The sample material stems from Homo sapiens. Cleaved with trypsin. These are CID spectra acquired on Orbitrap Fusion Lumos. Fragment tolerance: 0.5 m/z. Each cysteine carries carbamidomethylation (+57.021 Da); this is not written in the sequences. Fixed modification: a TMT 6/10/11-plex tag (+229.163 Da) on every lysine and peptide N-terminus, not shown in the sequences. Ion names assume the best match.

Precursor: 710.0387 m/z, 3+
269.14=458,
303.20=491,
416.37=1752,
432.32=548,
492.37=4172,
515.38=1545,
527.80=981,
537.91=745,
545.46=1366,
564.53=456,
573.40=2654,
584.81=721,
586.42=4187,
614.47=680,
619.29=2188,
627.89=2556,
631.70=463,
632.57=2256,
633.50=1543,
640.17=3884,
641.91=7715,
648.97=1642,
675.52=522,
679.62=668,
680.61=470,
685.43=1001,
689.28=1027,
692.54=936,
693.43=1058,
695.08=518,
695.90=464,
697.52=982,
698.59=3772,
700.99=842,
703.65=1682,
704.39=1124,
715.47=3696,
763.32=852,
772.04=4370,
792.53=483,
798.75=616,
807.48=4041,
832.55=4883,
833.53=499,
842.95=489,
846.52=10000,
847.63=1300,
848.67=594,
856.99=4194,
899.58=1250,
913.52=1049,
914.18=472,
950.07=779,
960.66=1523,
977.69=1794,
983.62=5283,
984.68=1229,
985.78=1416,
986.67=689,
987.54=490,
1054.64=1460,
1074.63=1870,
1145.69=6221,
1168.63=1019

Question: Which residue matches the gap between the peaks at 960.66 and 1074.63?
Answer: The spacing comes out at 113.97. That corresponds to asparagine (N), residue mass 114.04.

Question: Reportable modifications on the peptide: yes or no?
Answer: Negative.

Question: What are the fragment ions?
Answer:
y_3 +LQR 416.37
y_4 +V 515.38
y_5 +A 586.42
y_6 +E 715.47
y_7 +M 846.52
y_8 +H 983.62
y_8 2+ 492.37
y_9 +A 1054.64
y_9 2+ 527.80
y_10 +N 1168.63
y_10 2+ 584.81
y_11 2+ +Q 648.97
y_14 2+ +SAE 792.53
y_16 2+ +TL 899.58
b_2 +TT 432.32
b_3 +L 545.46
b_4 +S 632.57
b_6 +AE 832.55
b_7 +Q 960.66
b_8 +N 1074.63
b_8 2+ 537.91
b_9 +A 1145.69
b_9 2+ 573.40
b_10 2+ +H 641.91
b_12 2+ +ME 772.04
b_13 2+ +A 807.48
b_14 2+ +V 856.99
b_15 2+ +L 913.52
b_16 2+ +Q 977.69
y_6-H2O 697.52
b_4-H2O 614.47
b_5-H2O 685.43
b_9-H2O 2+ 564.53
b_11-H2O 2+ 698.59
a_5 675.52
b_6 M+1 833.53
y_7 M+1 847.63
y_8 M+1 984.68

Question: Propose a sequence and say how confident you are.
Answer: TTLSAEQNAHMEAVLQR
Confidence in the match: very high, 99%

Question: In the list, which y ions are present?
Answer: y3, y4, y5, y6, y7, y8, y9, y10, y11, y14 and y16.

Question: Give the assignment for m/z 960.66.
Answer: You are looking at b_7 at m/z 960.66, which corresponds to the first 7 residues (TTLSAEQ), charge 1+.

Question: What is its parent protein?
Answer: Putative ribosome-binding factor A, mitochondrial (RBFA, Q8N0V3), residues 142 to 158.